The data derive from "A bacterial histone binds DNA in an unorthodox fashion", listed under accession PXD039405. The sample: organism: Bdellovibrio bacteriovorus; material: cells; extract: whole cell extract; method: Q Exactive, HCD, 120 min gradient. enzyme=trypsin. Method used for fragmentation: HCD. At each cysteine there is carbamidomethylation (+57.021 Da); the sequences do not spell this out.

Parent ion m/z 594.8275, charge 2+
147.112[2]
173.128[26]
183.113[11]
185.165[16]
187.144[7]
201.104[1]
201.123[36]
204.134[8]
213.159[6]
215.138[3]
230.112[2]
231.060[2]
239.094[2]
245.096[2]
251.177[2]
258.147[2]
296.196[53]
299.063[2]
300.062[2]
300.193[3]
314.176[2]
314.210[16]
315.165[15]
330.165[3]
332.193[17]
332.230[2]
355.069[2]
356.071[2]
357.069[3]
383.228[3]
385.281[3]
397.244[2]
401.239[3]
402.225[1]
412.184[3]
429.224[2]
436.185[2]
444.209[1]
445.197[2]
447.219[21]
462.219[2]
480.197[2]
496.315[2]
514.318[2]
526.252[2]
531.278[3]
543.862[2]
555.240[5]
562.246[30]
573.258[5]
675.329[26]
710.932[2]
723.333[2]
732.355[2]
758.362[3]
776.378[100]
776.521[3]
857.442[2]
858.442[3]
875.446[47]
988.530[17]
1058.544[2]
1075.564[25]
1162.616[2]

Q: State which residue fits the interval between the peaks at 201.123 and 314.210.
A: Gap: 113.087 | Match: leucine or isoleucine (L/I) | Residue mass: 113.084

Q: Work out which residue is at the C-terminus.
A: K, lysine.

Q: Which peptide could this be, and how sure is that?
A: ISLVTLDDQGK
Match probability: 99%

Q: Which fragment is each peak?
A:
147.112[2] y1
173.128[26] a2
183.113[11] b2-H2O
185.165[16] internal LV-CO
187.144[7] internal TL-CO
201.104[1] unknown
201.123[36] b2
204.134[8] y2
213.159[6] internal LV
215.138[3] internal TL
230.112[2] unknown
231.060[2] internal DD
239.094[2] unknown
245.096[2] unknown
251.177[2] unknown
258.147[2] unknown
296.196[53] b3-H2O
299.063[2] unknown
300.062[2] unknown
300.193[3] internal SLV
314.176[2] unknown
314.210[16] b3
315.165[15] y3-NH3
330.165[3] internal TLD
332.193[17] y3
332.230[2] unknown
355.069[2] unknown
356.071[2] unknown
357.069[3] unknown
383.228[3] unknown
385.281[3] unknown
397.244[2] unknown
401.239[3] internal SLVT
402.225[1] unknown
412.184[3] unknown
429.224[2] y8-H2O 2+
436.185[2] unknown
444.209[1] unknown
445.197[2] unknown
447.219[21] y4
462.219[2] unknown
480.197[2] unknown
496.315[2] b5-H2O
514.318[2] b5
526.252[2] unknown
531.278[3] unknown
543.862[2] unknown
555.240[5] unknown
562.246[30] y5
573.258[5] unknown
675.329[26] y6
710.932[2] unknown
723.333[2] unknown
732.355[2] unknown
758.362[3] y7-H2O
776.378[100] y7
776.521[3] unknown
857.442[2] y8-H2O
858.442[3] unknown
875.446[47] y8
988.530[17] y9
1058.544[2] y10-NH3
1075.564[25] y10
1162.616[2] unknown

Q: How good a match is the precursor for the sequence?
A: We calculate m/z 594.8272, so the error is +0.6 ppm.

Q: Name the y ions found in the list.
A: y1, y2, y3, y4, y5, y6, y7, y8, y9 and y10.

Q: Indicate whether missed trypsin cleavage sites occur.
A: Zero.

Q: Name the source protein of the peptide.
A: Ethanolamine utilization protein EutJ (AZI87_04310, A0A162GM30, Bdellovibrio bacteriovorus), residues 66 to 76 (other genes whose proteins hold it: 2).